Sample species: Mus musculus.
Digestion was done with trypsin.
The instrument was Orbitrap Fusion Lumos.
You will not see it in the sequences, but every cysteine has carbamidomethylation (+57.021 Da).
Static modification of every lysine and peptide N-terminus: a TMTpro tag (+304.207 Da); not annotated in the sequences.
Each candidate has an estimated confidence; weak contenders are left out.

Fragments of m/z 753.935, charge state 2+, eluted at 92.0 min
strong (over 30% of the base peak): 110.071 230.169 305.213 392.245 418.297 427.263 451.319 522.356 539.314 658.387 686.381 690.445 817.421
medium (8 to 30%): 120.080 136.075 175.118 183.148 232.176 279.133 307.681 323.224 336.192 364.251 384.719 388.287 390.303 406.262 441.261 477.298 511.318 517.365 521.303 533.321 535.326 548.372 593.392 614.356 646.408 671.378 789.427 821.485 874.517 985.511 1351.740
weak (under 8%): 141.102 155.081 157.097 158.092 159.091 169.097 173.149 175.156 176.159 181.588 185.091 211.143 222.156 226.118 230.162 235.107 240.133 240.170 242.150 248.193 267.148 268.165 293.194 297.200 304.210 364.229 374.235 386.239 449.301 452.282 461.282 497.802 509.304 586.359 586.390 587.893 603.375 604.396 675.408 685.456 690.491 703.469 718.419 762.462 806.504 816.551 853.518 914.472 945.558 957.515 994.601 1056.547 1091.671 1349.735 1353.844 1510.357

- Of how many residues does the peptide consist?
  Its length is 8 residues.

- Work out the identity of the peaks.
  451.319 [y1], 522.356 [y2], 593.392 [y3], 690.445 [y4], 821.485 [y5], 392.245 [b1], 539.314 [b2], 686.381 [b3], 817.421 [b4], 914.472 [b5], 985.511 [b6], 1056.547 [b7], 521.303 [b2-H2O], 364.251 [a1], 511.318 [a2], 658.387 [a3], 789.427 [a4], 957.515 [a6], 141.102 [internal PA-CO], 169.097 [internal PA], 240.133 [internal PAA], 120.080 [imm. F], 305.213 [whole tag]

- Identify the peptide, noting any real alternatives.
  #1 SFFMPAAK 0.99